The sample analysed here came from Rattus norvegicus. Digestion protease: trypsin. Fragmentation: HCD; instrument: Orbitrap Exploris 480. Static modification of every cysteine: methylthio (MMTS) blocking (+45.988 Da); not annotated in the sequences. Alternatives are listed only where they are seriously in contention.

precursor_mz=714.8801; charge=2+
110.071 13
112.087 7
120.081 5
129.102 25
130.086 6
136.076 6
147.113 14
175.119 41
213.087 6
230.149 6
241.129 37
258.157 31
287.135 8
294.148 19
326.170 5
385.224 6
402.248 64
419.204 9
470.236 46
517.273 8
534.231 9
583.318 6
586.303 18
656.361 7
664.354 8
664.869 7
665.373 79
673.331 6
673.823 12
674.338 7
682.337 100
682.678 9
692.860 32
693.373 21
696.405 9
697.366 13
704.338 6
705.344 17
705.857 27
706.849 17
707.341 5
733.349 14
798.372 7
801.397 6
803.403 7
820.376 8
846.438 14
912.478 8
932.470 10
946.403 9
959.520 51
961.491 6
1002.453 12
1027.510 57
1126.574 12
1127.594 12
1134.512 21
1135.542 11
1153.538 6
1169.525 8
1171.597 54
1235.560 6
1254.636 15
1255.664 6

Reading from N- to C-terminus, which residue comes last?
Arginine, i.e. R.

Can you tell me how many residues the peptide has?
12 amino acid residues.

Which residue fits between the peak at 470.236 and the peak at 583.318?
The spacing of 113.082 matches leucine or isoleucine (L/I), whose residue mass is 113.084.

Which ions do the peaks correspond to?
y1 +R (175.12) | y3 +VQ (402.25) | y4 +D (517.27) | y6 +SE (733.35) | y7 +I (846.44) | y8 +L (959.52) | y10 +PD (1171.60) | y10++ (586.30) | y11++ +R (664.35) | b2 +TR (258.16) | b4 +PD (470.24) | b5 +L (583.32) | b6 +I (696.41) | b8 +SE (912.48) | b9 +D (1027.51) | b10 +V (1126.57) | b11 +Q (1254.64) | y3-NH3 (385.22) | b2-NH3 (241.13) | int(PD) (213.09) | int(PDL) (326.17) | imm. R-NH3 (112.09)

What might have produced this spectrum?
#1 TRPDLISEDVQR [firm, 99%]

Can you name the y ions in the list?
y1, y3, y4, y6, y7, y8, y10 and y11.

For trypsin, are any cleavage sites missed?
None.